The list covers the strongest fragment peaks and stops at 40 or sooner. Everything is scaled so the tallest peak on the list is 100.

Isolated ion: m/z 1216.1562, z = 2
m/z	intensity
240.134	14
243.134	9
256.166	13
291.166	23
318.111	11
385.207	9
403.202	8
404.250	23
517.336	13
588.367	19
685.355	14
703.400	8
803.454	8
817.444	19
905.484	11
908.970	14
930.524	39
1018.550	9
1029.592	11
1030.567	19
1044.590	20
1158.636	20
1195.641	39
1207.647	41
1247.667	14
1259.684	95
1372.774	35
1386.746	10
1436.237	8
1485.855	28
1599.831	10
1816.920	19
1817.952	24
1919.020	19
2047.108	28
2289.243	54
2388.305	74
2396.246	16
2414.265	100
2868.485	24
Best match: [Carbamyl]-VLEKGDNFLITEVLNDALLGSK
Posterior probability: 0.85
Competing matches: another sequence or form [0.15]
Elemental formula: C108H179N27O36; Precursor error: -1.1 ppm; Explained intensity: 53%; Bond coverage: 17 of 21; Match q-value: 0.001; From protein: Pyruvate kinase (NEMVEDRAFT_v1g157664, A7RER9); Protein positions: 180-201; Taxon: Nematostella vectensis; Order taken from the database: G5-D6, N7-F8, G20-K22
Peaks accounted for: 243.13: int. LE, 256.17: b2, 291.17: y3, 385.21: b3, 404.25: y4, 517.34: y5, 588.37: y6, 685.36: b6, 703.40: y7, 817.44: y8, 930.52: y9, 1029.59: y10, 1158.64: y11, 1207.65: precursor-17(2+), 1259.68: y12, 1372.77: y13, 1485.86: y14, 1919.02: y18, 2047.11: y19, 2289.24: y21

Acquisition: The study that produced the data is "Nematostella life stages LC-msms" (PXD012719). Organism(s): Nematostella vectensis. Digestion: trypsin. What were the spectra measured on? Q Exactive. These are deconvoluted peaks, so an ion of higher charge, the precursor included, can appear at its 1+ m/z.